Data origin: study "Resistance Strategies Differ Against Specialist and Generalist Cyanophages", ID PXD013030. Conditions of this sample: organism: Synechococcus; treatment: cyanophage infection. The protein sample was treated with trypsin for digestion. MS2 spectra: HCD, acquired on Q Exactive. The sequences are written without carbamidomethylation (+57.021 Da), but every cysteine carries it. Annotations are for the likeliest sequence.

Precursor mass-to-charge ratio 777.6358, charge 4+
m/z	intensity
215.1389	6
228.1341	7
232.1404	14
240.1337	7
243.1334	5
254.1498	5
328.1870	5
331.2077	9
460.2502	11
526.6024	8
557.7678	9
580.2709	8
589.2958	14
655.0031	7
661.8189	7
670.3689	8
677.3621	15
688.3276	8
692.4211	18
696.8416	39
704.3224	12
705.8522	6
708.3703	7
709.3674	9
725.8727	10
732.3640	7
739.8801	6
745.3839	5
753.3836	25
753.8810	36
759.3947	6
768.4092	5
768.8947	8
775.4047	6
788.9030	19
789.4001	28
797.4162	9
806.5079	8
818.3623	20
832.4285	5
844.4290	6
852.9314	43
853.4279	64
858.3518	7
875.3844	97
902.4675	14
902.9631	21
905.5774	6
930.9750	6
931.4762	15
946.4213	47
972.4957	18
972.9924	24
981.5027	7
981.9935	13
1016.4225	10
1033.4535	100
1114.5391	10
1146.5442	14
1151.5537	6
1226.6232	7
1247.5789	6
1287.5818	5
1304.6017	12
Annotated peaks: 232.14 (y_2 +GR), 331.21 (y_3 +V), 460.25 (y_4 +E), 589.30 (y_5 +E), 704.32 (y_6 +D), 818.36 (y_7 +N), 875.38 (y_8 +G), 946.42 (y_9 +A), 1033.45 (y_10 +S), 1146.54 (y_11 +I), 1247.58 (y_12 +T), 1304.60 (y_13 +G), 243.13 (b_2 +IE), 580.27 (b_5 +EHA), 708.37 (b_6 +K), 696.84 (b_13(2+)), 753.38 (b_14(2+) +I), 788.90 (b_15(2+) +A), 852.93 (b_16(2+) +Q), 902.47 (b_17(2+) +V), 930.98 (b_18(2+) +G), 981.50 (b_19(2+) +T), 858.35 (y_8-NH3), 1016.42 (y_10-NH3), 1287.58 (y_13-NH3), 688.33 (b_13-NH3(2+)), 844.43 (b_16-NH3(2+)), 972.50 (b_19-H2O(2+)), 972.99 (b_19-NH3(2+)), 215.14 (a_2), 228.13 (int(QV)), 753.88 (b_14(2+) M+1), 789.40 (b_15(2+) M+1), 853.43 (b_16(2+) M+1), 902.96 (b_17(2+) M+1)
Putative peptide: IEEHAKPISDSNAIAQVGTISAGNDEEVGR (confidence 0.99)
Modifications: none | Bond coverage: 19 of 29 | Precursor neutral mass: 3106.514 Da